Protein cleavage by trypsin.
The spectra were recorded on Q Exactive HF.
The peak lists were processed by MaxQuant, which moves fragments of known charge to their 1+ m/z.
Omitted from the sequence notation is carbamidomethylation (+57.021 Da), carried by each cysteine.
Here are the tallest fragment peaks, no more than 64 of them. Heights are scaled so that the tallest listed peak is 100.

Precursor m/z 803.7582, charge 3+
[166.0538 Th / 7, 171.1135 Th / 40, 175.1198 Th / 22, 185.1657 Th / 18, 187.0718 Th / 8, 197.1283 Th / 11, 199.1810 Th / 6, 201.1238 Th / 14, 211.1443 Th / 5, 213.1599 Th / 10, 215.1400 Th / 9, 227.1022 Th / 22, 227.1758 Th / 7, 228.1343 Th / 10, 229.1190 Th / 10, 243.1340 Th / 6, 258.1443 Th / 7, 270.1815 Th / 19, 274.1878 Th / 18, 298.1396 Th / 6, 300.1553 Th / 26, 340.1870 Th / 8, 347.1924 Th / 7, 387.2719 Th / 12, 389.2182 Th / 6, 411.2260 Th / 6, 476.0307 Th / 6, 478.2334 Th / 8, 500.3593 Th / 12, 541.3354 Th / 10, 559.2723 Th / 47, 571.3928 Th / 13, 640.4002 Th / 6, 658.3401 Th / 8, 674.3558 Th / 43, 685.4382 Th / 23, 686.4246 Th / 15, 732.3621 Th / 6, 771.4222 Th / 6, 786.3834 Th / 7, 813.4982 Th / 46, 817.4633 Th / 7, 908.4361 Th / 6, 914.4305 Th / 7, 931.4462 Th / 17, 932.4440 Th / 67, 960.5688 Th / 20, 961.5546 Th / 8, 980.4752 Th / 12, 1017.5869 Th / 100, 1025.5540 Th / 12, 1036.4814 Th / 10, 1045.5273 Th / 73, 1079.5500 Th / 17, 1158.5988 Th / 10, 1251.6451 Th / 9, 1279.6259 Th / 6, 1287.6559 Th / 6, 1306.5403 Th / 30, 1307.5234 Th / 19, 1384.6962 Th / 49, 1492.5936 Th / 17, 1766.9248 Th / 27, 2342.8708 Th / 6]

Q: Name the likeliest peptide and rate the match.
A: VAVISAVQQEPEILEEPVMAEK - 99%

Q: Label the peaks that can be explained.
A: 171.1135 = b2; 258.1443 = y2-H2O; 270.1815 = b3; 340.1870 = internal PEI; 347.1924 = y3; 478.2334 = y4; 541.3354 = b6; 640.4002 = b7; 674.3558 = y6; 786.3834 = y7-NH3; 914.4305 = y8-H2O; 932.4440 = y8; 1025.5540 = b10; 1045.5273 = y9; 1158.5988 = y10; 1251.6451 = b12; 1287.6559 = y11; 1384.6962 = y12

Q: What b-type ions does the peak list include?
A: b2, b3, b6, b7, b10 and b12.

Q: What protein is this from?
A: A kinase (PRKA) anchor protein 12b (akap12b, A0A0R4IC31), residues 1076 to 1097.